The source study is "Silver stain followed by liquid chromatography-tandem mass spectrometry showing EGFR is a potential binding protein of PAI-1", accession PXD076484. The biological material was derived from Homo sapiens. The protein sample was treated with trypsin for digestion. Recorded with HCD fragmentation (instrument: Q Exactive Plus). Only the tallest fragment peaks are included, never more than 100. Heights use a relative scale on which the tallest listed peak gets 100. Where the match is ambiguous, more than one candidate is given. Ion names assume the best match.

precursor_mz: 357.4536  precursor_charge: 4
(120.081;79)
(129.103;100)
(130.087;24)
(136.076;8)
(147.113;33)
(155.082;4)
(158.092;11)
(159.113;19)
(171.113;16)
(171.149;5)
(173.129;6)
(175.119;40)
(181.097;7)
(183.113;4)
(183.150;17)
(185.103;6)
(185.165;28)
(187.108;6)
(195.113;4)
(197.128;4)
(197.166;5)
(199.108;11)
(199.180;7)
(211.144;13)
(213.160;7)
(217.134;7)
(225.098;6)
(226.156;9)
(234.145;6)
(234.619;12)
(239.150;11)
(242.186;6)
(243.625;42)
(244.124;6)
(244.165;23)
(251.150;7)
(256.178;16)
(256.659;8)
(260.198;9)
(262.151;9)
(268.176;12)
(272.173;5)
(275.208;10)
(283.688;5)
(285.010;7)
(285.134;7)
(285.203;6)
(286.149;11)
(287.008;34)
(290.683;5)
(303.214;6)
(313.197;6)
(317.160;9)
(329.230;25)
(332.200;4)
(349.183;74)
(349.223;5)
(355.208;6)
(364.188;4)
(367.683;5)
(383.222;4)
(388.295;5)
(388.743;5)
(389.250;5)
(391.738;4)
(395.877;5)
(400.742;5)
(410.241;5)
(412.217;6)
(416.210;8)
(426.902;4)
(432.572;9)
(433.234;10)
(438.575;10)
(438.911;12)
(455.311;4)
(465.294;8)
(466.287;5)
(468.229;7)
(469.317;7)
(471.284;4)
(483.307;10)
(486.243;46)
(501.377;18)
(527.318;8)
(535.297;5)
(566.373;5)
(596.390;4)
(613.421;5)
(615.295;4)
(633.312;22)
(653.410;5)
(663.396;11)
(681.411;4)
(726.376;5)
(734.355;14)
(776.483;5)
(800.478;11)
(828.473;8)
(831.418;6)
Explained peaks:
120.08	immonium F
158.09	y1-NH3
175.12	y1
234.62	y4-H2O²⁺
242.19	b2
243.63	y4²⁺
262.15	y2
317.16	y5²⁺
349.18	y3
355.21	int. RPT
367.68	y6²⁺
388.74	b7-H2O²⁺
395.88	y10³⁺
416.21	y7²⁺
438.58	y11³⁺
438.91	y11³⁺ iso1
468.23	y4-H2O
471.28	b8²⁺
483.31	int. KRPT
486.24	y4
596.39	b5
615.30	y5-H2O
633.31	y5
734.36	y6
776.48	b7-H2O
831.42	y7
Top hit: LKRPTPTFHSSR
Confidence: 99%
Modifications: none
Theoretical neutral mass: 1425.7841 Da
Mass error: +0.8 ppm
Intensity explained: 38%
Bond coverage: 9 of 11
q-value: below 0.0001
Source protein: Microtubule-actin cross-linking factor 1, isoforms 6/7 (MACF1, O94854)
Location: 3396-3407
Taxon: Homo sapiens
Precursor neutral mass: 1425.785 Da
Stretches of unproven order: R3-T5